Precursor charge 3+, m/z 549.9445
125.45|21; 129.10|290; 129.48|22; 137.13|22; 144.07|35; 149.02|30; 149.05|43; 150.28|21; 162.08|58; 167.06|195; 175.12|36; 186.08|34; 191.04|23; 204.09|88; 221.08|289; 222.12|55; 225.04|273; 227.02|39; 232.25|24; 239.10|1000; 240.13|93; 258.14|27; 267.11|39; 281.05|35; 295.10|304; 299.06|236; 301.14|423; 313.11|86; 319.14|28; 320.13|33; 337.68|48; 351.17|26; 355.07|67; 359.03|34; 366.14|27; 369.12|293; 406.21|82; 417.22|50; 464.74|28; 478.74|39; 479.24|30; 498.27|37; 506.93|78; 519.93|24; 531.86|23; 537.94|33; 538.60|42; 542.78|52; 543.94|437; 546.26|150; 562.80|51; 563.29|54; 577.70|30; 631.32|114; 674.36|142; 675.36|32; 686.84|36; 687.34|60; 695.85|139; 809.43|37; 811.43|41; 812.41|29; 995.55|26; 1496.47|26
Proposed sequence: EKEHEALHKENQR 99%
Calculated monoisotopic mass: 1646.8125 Da
Intensity explained: 28%
Bonds covered: 10 of 12
Species: Homo sapiens
Precursor neutral mass: 1646.812 Da
Fragment matches:
- 543.94: parent-H2O+++
- 546.26: y4
- 674.36: y5
- 695.85: y11++
- 631.32: y10++
- 240.13: b2-H2O
- 406.21: y6++
- 506.93: y12+++
- 687.34: y11-NH3++
- 563.29: y9++ 13C
- 542.78: b9-H2O++
- 562.80: y9++
- 417.22: y3
- 337.68: y5++
- 478.74: b8-H2O++
- 498.27: y8++
- 175.12: y1
- 686.84: y11-H2O++
- 258.14: b2
- 995.55: y8

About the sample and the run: Species listed for the study: Homo sapiens and Mus musculus. Digestion of the proteins employed trypsin. Mass spectrometer used: Q Exactive.